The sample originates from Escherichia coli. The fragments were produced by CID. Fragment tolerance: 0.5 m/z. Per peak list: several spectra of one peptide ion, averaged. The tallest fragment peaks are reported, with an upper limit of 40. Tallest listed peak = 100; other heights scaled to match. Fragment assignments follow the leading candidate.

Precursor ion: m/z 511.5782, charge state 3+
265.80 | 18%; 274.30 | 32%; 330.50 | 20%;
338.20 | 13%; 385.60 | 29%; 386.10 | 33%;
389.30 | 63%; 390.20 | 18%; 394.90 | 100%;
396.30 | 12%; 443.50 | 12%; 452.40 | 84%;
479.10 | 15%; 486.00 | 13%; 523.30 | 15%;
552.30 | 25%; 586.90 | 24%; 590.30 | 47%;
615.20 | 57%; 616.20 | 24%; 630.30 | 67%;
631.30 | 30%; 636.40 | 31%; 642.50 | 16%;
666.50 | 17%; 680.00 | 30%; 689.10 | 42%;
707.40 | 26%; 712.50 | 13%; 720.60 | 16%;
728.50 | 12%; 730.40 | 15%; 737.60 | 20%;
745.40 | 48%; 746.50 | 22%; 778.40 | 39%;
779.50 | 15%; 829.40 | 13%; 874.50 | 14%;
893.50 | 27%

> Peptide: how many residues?
The peptide has 13 residues.

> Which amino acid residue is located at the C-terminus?
Arginine, i.e. R.

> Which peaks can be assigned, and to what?
265.80 = y4^2+; 394.90 = y6^2+; 452.40 = y7^2+; 586.90 = y10^2+; 689.10 = y12^2+; 630.30 = b6; 745.40 = b7; 874.50 = b8; 680.00 = b12^2+ or y12-H2O^2+; 631.30 = b6 M+1; 746.50 = b7 M+1

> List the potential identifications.
RGFPGDDEEAQRR
Estimated probability: 99%

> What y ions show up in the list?
y4, y6, y7, y10 and y12.

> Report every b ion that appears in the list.
b6, b7 and b8.

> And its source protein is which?
Exodeoxyribonuclease III (xthA, P09030), residues 78 to 90.

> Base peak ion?
m/z 394.90 is assigned as y6^2+, that is, the last 6 residues (EEAQRR), charge 2+.